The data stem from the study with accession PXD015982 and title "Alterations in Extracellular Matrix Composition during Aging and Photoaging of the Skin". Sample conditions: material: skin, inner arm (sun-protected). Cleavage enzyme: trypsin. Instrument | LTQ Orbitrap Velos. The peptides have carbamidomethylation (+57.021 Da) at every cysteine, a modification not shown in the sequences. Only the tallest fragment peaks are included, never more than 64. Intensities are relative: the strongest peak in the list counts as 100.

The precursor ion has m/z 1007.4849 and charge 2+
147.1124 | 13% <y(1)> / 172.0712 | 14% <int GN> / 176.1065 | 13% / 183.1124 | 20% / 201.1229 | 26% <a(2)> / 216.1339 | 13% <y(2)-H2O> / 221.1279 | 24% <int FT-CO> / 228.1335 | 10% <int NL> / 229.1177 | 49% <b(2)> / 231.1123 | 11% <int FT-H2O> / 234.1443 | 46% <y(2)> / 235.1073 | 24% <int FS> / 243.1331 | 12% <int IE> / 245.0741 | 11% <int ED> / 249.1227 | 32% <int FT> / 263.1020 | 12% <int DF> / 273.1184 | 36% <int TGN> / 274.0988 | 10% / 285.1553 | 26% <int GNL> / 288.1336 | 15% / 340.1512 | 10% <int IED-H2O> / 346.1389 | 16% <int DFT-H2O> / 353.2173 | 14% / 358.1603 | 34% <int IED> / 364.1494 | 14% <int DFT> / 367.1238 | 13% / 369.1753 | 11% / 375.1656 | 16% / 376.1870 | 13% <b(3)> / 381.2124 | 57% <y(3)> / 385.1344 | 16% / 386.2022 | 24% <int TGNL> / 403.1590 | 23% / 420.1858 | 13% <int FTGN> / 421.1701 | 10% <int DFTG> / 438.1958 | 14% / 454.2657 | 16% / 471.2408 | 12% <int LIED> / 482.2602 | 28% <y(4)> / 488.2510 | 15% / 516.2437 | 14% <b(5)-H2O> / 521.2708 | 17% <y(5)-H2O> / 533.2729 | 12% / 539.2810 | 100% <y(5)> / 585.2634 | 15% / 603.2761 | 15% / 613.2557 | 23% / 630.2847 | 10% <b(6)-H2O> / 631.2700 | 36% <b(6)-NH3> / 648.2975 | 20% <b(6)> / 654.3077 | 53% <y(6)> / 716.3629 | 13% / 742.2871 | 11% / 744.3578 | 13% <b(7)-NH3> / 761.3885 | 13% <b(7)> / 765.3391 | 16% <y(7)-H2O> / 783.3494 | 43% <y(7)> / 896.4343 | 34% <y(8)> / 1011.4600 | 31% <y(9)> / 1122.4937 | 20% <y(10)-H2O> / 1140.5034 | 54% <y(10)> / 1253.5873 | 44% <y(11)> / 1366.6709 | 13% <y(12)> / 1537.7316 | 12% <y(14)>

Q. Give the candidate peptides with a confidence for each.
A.
* LDFTGNLIEDIEDGTFSK (99%)

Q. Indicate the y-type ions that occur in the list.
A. y1, y2, y3, y4, y5, y6, y7, y8, y9, y10, y11, y12 and y14.

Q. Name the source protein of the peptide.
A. Mimecan (OGN, P20774), residues 148 to 165.

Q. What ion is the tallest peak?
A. m/z 539.2810 represents y(5), namely the last 5 residues (GTFSK), charge 1+.

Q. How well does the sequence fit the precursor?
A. m/z (calc) = 1007.4862; error = -1.3 ppm.